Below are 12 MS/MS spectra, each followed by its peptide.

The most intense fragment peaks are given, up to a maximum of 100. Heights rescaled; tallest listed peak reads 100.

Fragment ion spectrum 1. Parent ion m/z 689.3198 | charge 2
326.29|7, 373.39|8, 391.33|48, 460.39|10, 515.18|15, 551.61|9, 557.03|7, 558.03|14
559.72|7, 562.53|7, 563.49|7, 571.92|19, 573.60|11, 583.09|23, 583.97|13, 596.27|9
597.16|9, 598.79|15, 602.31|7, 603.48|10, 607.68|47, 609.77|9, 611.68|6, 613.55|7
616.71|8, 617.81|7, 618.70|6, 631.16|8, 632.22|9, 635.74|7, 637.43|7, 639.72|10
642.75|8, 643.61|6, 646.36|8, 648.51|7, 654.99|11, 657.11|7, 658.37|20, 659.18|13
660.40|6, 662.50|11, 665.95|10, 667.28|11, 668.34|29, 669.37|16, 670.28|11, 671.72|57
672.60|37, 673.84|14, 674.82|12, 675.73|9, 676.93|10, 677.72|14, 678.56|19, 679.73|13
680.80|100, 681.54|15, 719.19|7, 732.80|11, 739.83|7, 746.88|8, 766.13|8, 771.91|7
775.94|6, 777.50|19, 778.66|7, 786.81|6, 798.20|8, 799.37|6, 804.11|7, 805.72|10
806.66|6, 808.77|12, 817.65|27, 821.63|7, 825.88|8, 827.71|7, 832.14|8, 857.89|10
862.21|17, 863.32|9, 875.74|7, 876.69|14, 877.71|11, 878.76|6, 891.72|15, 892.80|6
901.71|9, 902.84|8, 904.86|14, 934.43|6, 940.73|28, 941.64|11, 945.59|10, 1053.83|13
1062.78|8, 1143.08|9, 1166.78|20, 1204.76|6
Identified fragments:
* 603.48 = y5
* 680.80 = precursor-H2O++
Likeliest peptide: (+42.01)-TTAWADSVEAER (very likely, 90%)
Calculated mass: 1376.6208 Da; Precursor mass error: +3.1 ppm; Intensity explained: 9%

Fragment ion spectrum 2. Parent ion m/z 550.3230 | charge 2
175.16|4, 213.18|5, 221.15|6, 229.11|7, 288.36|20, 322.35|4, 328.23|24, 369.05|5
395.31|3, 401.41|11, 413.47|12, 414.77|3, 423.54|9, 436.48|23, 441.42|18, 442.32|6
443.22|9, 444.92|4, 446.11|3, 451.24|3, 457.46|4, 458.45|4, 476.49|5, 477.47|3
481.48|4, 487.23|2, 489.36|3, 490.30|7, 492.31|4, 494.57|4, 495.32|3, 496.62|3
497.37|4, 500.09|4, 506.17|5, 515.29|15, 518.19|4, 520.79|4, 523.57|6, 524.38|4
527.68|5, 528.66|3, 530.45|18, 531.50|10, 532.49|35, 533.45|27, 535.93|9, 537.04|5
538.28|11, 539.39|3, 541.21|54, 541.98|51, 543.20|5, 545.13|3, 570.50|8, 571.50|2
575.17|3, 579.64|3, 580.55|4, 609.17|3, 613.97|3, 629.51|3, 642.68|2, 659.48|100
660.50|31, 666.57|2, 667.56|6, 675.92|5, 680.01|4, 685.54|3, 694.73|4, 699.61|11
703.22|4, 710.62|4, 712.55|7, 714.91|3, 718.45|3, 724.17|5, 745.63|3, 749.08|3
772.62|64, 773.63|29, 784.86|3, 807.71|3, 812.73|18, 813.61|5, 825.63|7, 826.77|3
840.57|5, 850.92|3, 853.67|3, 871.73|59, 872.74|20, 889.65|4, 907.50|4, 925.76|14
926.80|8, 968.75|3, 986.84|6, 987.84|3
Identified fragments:
* 288.36 = y2
* 328.23 = b3
* 401.41 = y3
* 436.48 = y7++
* 441.42 = b4
* 442.32 = b4 13C
* 530.45 = y4
* 541.21 = precursor-H2O++
* 570.50 = b5
* 571.50 = b5 13C
* 659.48 = y5
* 660.50 = y5 13C
* 699.61 = b6
* 772.62 = y6
* 773.63 = y6 13C
* 812.73 = b7
* 813.61 = b7 13C
* 853.67 = y7-H2O
* 871.73 = y7
* 872.74 = y7 13C
* 925.76 = b8
* 926.80 = b8 13C
* 968.75 = y8-H2O
Likeliest peptide: LDVIEELLR (near certain, 99%)
Calculated mass: 1098.6285 Da; Precursor mass error: +2.7 ppm; Intensity explained: 55%

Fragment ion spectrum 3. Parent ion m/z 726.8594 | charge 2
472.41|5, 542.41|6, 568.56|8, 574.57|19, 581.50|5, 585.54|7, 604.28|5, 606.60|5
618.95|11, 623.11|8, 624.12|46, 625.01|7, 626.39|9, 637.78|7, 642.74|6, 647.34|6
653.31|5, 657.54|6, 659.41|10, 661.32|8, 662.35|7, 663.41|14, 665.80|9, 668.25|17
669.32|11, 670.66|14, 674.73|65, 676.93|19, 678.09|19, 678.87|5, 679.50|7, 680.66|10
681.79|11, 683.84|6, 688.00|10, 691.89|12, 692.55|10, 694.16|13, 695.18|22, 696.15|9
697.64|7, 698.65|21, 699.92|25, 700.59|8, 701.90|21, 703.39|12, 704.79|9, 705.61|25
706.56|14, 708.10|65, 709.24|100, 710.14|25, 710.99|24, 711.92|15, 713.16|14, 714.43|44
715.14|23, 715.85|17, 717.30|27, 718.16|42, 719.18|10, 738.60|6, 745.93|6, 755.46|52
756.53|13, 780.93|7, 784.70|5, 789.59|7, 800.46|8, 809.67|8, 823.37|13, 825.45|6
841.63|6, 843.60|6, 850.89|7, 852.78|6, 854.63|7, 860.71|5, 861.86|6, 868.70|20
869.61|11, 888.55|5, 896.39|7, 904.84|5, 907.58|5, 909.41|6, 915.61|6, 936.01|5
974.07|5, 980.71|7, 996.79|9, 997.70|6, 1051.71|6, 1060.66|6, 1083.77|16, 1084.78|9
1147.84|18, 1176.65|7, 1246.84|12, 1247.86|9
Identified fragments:
* 568.56 = b6-NH3
* 581.50 = y4
* 585.54 = b6
* 670.66 = y12++ or a7
* 680.66 = b7-H2O
* 698.65 = b7
* 718.16 = precursor-H2O++
* 738.60 = y6-NH3
* 755.46 = y6
* 756.53 = y6 13C
* 854.63 = b9-H2O
* 868.70 = y7
* 869.61 = y7 13C
* 996.79 = y8
* 997.70 = y8 13C
* 1083.77 = y9
* 1084.78 = y9 13C
Likeliest peptide: LGAQSQISSNEYR (very likely, 90%)
Calculated mass: 1451.7005 Da; Precursor mass error: +2.6 ppm; Intensity explained: 18%

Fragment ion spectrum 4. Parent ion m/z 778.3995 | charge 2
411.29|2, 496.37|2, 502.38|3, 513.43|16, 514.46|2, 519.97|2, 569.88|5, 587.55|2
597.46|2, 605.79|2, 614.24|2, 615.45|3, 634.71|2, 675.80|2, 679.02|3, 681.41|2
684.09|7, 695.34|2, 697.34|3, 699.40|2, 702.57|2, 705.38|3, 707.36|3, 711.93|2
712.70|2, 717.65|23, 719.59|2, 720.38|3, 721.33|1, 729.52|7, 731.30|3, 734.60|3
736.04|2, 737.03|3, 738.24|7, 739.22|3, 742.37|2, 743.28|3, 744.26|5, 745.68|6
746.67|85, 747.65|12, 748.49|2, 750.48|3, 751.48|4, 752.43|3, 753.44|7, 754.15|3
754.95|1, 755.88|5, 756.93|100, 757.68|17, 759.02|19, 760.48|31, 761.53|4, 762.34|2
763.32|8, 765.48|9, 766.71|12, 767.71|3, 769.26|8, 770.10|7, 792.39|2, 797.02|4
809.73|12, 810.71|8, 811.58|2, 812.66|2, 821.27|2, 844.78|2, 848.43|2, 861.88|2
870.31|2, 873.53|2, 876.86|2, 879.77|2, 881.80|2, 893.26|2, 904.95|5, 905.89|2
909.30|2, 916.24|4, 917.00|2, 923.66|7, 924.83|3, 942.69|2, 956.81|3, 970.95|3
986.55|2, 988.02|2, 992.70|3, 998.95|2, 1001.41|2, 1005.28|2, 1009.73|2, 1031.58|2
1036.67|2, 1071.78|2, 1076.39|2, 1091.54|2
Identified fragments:
* 502.38 = b4-H2O
* 513.43 = y4
* 514.46 = y4 13C
* 615.45 = b5-H2O
* 729.52 = b6-H2O
* 769.26 = precursor-H2O++
* 809.73 = y7
* 923.66 = y8
* 924.83 = y8 13C
* 1036.67 = y9
Likeliest peptide: (+42.01)-M(+15.99)ENSINPAKPIQR (very likely, 90%)
Calculated mass: 1554.7824 Da; Precursor mass error: +1.3 ppm; Intensity explained: 10%

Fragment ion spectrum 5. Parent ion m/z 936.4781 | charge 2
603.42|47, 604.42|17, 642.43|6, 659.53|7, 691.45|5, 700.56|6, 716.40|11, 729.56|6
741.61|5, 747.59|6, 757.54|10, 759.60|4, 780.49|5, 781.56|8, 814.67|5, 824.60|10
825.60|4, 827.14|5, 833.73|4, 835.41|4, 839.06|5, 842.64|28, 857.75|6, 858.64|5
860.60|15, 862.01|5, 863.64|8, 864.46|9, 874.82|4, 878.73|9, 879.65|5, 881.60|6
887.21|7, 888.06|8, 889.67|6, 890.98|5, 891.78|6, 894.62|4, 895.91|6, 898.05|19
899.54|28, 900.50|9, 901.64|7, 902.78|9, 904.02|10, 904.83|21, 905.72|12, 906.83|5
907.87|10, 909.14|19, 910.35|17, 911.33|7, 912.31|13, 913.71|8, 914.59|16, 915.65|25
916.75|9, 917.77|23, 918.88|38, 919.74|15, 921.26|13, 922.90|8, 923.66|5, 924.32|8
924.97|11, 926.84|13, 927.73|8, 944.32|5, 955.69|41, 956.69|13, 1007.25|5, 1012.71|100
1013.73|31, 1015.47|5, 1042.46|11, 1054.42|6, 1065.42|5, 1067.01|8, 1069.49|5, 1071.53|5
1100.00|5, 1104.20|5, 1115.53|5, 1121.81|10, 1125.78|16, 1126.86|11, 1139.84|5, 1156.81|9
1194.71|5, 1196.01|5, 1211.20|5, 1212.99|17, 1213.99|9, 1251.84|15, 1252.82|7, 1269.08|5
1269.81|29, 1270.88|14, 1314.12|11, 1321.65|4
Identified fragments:
* 603.42 = y6
* 604.42 = y6 13C
* 642.43 = b7-H2O
* 700.56 = y7
* 729.56 = b8-H2O
* 747.59 = b8
* 757.54 = y8
* 842.64 = b9-H2O
* 858.64 = y9
* 860.60 = b9
* 889.67 = a10
* 899.54 = b10-H2O
* 900.50 = b10-H2O 13C
* 917.77 = b10
* 955.69 = y10
* 956.69 = y10 13C
* 1012.71 = y11
* 1013.73 = y11 13C
* 1125.78 = y12
* 1126.86 = y12 13C
* 1194.71 = y13-H2O
* 1251.84 = b14-H2O
* 1252.82 = b14-H2O 13C
* 1269.81 = b14
* 1270.88 = b14 13C
Likeliest peptide: ASSEALTSIGPTGPGQTAAR (near certain, 99%)
Calculated mass: 1870.9385 Da; Precursor mass error: +1.7 ppm; Intensity explained: 43%

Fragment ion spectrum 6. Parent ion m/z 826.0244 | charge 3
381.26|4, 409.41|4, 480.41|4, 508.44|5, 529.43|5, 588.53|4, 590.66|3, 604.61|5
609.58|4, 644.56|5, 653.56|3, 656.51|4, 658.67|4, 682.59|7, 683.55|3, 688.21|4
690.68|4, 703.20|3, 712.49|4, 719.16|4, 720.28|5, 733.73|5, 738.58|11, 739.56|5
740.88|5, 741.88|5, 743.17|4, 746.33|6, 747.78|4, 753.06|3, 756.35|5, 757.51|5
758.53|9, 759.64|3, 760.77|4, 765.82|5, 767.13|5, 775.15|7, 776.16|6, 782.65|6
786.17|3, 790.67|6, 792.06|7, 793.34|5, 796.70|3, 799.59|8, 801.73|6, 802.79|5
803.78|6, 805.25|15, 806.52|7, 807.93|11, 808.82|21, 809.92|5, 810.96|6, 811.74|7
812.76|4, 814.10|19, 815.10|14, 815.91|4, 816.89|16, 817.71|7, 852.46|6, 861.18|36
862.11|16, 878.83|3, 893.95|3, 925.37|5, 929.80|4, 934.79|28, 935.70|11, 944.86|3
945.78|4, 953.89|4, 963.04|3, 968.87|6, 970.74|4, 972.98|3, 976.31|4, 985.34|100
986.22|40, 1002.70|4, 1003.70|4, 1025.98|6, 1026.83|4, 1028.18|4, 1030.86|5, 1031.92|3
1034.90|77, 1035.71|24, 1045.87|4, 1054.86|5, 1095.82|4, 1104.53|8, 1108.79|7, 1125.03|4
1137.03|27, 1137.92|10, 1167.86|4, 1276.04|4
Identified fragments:
* 756.35 = b7
* 861.18 = y16++
* 934.79 = y17++
* 985.34 = y18++
* 1034.90 = y19++
Likeliest peptide: GFGFVTFGDENSM(+15.99)QDAIDGMHGK (very likely, 85%); something else (long shot, 15%)
Calculated mass: 2475.0471 Da; Precursor mass error: +1.7 ppm; Intensity explained: 28%

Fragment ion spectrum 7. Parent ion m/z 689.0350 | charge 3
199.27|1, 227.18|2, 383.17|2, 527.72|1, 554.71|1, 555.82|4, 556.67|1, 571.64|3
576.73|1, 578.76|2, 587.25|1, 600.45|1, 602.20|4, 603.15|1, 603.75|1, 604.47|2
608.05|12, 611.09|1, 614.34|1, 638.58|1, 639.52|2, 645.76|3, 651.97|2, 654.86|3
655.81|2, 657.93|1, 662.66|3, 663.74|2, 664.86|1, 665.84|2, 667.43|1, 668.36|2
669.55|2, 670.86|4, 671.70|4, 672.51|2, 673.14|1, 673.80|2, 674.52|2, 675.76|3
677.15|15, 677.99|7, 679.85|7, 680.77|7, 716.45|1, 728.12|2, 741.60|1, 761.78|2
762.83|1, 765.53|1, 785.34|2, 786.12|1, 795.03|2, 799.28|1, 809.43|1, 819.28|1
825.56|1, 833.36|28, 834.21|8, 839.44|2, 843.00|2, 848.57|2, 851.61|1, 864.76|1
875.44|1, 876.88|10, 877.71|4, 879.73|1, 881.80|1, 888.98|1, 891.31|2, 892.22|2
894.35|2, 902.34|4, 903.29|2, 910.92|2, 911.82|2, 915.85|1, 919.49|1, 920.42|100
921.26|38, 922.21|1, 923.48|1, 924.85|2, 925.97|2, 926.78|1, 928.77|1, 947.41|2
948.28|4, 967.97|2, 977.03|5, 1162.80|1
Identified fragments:
* 383.17 = b4-H2O
* 555.82 = y15+++
* 608.05 = y17-H2O+++ or y17-NH3+++
* 668.36 = y12-H2O++
* 677.15 = y12++
* 833.36 = y15++
* 876.88 = y16++
* 920.42 = y17++
Likeliest peptide: LLSSPLTMASWGDVVHVPR (very likely, 90%)
Calculated mass: 2064.0826 Da; Precursor mass error: +0.3 ppm; Intensity explained: 46%

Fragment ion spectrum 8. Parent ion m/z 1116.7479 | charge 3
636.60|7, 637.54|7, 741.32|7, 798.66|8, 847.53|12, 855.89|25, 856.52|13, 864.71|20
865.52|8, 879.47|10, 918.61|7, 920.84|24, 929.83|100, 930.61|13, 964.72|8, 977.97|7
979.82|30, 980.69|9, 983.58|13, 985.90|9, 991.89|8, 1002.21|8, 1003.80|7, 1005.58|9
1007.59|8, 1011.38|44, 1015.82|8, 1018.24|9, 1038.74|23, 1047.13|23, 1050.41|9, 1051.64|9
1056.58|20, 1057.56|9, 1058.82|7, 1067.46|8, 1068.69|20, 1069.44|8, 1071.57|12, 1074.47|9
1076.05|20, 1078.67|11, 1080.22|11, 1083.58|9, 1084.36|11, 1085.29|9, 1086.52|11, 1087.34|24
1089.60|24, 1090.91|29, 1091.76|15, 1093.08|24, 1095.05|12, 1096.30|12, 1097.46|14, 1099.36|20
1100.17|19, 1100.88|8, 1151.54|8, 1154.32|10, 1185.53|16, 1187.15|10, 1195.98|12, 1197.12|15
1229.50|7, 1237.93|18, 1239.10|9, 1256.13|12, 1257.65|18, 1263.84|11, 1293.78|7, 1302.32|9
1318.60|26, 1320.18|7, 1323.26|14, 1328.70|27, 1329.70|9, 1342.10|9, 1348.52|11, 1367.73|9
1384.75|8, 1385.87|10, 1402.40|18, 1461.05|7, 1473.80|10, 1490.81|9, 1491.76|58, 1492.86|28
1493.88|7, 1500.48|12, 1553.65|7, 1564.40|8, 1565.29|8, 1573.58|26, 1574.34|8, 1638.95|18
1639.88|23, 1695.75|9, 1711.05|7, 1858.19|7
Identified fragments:
* 636.60 = y6
* 864.71 = y9
* 865.52 = y9 13C
* 929.83 = y18++
* 979.82 = y10
* 980.69 = y10 13C
* 1002.21 = y19-H2O++
* 1011.38 = y19++
* 1056.58 = b22++
* 1257.65 = b14
* 1328.70 = b15
* 1329.70 = b15 13C
* 1490.81 = b31-H2O++
* 1491.76 = b16
* 1492.86 = b16 13C
* 1564.40 = b32-H2O++
* 1695.75 = b18
* 1711.05 = y17
Likeliest peptide: HGGGDSGDDGGDDDAYFGDGDEEEDGGNDGLFGK (very likely, 90%)
Calculated mass: 3347.2155 Da; Precursor mass error: +1.9 ppm; Intensity explained: 29%

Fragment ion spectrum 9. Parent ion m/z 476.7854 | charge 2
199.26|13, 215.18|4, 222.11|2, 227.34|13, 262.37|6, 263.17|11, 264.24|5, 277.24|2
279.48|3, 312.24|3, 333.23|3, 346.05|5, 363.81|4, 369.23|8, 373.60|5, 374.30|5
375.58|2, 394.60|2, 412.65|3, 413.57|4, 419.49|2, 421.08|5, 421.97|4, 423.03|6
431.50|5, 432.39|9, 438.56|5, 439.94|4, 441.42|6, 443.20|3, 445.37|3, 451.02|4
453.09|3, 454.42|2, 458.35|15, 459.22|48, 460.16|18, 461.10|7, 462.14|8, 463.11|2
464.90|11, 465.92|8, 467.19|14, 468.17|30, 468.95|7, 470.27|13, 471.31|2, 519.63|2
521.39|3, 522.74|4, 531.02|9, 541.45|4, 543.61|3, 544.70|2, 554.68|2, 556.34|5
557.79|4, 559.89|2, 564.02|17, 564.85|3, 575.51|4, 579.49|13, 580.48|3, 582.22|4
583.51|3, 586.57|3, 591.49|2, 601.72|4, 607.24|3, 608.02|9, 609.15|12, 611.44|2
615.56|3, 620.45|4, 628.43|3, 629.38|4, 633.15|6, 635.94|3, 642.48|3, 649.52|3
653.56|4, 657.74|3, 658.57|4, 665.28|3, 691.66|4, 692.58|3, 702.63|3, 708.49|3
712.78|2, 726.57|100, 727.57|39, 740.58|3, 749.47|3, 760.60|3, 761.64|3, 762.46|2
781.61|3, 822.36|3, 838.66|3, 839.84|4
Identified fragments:
* 199.26 = a2
* 227.34 = b2
* 262.37 = y2
* 333.23 = y3
* 374.30 = b3
* 432.39 = y4
* 468.17 = precursor-H2O++
* 521.39 = b4
* 579.49 = y5
* 580.48 = y5 13C
* 620.45 = b5
* 708.49 = y6-H2O
* 726.57 = y6
* 727.57 = y6 13C
* 760.60 = b7-H2O
Likeliest peptide: IIFFVASR (near certain, 99%)
Calculated mass: 951.5542 Da; Precursor mass error: +2.2 ppm; Intensity explained: 36%

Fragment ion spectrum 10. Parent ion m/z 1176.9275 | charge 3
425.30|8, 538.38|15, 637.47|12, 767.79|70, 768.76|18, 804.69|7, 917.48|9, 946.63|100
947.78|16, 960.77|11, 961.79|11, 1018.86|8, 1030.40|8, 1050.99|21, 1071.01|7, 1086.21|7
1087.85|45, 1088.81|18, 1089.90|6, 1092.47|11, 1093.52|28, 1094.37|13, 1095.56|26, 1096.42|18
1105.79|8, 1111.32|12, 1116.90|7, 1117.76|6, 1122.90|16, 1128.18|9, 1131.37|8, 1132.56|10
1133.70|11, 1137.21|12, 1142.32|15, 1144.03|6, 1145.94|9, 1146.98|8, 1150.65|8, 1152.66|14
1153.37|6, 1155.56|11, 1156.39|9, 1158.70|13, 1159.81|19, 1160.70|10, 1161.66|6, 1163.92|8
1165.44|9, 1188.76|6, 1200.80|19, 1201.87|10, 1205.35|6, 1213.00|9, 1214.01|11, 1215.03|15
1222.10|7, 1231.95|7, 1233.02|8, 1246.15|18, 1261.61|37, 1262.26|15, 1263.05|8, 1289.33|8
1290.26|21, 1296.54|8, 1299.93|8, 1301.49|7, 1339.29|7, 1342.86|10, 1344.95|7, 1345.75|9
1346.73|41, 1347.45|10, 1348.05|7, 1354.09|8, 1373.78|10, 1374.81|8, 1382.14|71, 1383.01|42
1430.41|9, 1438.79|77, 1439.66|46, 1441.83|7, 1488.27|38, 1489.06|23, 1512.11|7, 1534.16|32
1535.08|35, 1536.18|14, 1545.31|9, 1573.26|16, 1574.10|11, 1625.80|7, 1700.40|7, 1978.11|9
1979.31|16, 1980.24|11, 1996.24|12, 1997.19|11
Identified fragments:
* 767.79 = b9
* 768.76 = b9 13C
* 1087.85 = y11
* 1088.81 = y11 13C
* 1095.56 = y22++
* 1144.03 = y23-H2O++
* 1152.66 = y23++
* 1165.44 = b25++
* 1200.80 = y12
* 1201.87 = y12 13C
* 1213.00 = b26-H2O++
* 1222.10 = b26++
* 1261.61 = b27-H2O++
* 1289.33 = y26++
* 1299.93 = y13
* 1347.45 = b29-H2O++
* 1382.14 = y28++
* 1534.16 = y15
* 1535.08 = y15 13C
* 1573.26 = y32++
* 1996.24 = b22
* 1997.19 = b22 13C
Likeliest peptide: QAGGAGLVLANSDADGGELIADPHVLPATNVDAQSGK (very likely, 90%)
Calculated mass: 3527.7492 Da; Precursor mass error: +3.2 ppm; Intensity explained: 31%

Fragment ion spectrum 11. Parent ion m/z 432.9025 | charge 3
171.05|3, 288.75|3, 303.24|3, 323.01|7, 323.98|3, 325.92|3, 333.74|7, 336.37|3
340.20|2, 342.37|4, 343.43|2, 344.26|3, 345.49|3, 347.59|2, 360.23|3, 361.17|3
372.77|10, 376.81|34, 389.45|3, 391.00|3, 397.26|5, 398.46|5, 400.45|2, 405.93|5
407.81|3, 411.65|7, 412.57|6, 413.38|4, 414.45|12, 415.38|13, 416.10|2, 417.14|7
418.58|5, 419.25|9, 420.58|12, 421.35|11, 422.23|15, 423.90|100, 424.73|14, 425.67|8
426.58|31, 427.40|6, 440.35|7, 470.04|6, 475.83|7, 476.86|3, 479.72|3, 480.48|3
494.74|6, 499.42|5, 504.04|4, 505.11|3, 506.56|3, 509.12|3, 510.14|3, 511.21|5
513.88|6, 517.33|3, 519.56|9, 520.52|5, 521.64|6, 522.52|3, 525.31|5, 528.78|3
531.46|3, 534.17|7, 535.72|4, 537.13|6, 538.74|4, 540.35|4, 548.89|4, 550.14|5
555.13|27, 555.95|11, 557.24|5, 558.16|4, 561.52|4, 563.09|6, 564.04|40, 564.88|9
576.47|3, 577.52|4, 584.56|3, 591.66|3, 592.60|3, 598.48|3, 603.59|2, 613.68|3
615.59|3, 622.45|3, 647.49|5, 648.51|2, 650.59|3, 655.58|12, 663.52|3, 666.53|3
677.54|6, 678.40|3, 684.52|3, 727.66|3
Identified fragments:
* 519.56 = b11++ or y5
* 564.04 = y11++
Likeliest peptide: AVDHVQAGTSALK (very likely, 95%)
Calculated mass: 1295.6834 Da; Precursor mass error: +1.8 ppm; Intensity explained: 7%

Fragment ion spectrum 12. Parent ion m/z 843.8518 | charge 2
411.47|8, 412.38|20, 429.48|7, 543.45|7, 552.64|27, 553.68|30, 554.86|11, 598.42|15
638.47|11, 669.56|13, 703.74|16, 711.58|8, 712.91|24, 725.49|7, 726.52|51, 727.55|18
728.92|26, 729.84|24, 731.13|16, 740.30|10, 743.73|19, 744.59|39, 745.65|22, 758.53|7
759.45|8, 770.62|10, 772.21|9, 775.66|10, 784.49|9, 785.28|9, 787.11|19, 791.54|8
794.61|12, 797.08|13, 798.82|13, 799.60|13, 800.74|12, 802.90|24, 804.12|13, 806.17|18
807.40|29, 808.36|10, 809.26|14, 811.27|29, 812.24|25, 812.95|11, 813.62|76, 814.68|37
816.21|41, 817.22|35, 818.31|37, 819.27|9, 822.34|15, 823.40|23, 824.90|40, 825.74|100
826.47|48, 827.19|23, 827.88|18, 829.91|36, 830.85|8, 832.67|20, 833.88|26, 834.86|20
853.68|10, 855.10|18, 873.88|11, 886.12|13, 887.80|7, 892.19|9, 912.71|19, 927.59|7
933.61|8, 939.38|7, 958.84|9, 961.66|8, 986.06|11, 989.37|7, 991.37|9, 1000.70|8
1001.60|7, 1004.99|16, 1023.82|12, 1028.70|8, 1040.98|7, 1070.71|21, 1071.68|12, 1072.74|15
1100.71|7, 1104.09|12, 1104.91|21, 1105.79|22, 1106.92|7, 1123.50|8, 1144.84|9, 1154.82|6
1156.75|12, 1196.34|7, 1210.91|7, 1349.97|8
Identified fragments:
* 598.42 = y4
* 669.56 = y5
* 726.52 = y6
* 727.55 = y6 13C
* 758.53 = b7-NH3
* 825.74 = y7
* 912.71 = y8
* 961.66 = b9
* 1000.70 = b10-H2O
* 1156.75 = y10
Likeliest peptide: AESNEDESVGAFM(+15.99)ER (near certain, 99%)
Calculated mass: 1685.6839 Da; Precursor mass error: +3.1 ppm; Intensity explained: 14%

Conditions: The sample was prepared from Selaginella moellendorffii. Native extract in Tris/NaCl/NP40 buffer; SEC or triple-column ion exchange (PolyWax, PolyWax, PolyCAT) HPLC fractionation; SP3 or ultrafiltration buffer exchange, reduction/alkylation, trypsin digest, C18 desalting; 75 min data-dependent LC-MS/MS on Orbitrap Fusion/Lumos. The proteins were cleaved with trypsin. For these measurements the instrument was Orbitrap Fusion Lumos. Fragments were measured at unit resolution, so match them within 0.5 m/z.